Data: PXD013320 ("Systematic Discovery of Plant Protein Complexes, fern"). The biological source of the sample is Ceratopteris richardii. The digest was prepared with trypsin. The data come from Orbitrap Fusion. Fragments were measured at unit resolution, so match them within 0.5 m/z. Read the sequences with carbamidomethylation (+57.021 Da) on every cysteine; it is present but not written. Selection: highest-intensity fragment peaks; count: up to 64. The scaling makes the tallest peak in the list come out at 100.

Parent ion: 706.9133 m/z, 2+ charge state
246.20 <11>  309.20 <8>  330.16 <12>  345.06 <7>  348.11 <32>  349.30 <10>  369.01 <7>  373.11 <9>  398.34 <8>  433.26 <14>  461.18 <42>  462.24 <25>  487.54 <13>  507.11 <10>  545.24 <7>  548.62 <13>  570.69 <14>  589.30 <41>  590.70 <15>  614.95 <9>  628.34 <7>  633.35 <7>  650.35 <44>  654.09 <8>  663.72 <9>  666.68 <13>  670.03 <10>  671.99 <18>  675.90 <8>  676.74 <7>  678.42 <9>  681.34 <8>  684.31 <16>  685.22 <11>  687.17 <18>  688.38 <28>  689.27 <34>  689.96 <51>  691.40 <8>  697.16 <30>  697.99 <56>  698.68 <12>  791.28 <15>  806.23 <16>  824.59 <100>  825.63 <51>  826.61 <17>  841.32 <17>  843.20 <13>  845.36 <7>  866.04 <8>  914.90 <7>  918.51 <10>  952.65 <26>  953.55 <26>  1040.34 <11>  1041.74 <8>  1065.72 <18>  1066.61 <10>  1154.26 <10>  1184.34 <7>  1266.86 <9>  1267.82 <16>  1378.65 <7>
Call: [+42.0106]-ASM[+15.9949]LQPQIILLK (near certain)
PTMs: acetylation on the N-terminus and oxidation on M3
Molecular formula: C64H113N15O18S
Theoretical neutral mass: 1411.8109 Da
Precursor mass error: +0.8 ppm
Matched intensity: 40%
Bond coverage: 5 of 11
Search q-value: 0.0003
Species: Ceratopteris richardii
Precursor neutral mass: 1411.812 Da
Order not shown by the fragments: S2-M3, P6-L11
Peak annotations:
mz,ion
824.59,y7
952.65,y8
1065.72,y9
650.35,y11(2+)
348.11,b3
461.18,b4
589.30,b5
1266.86,b11
330.16,b3-H2O
433.26,a4
697.99,prec-H2O(2+)
825.63,y7 isotope
1066.61,y9 isotope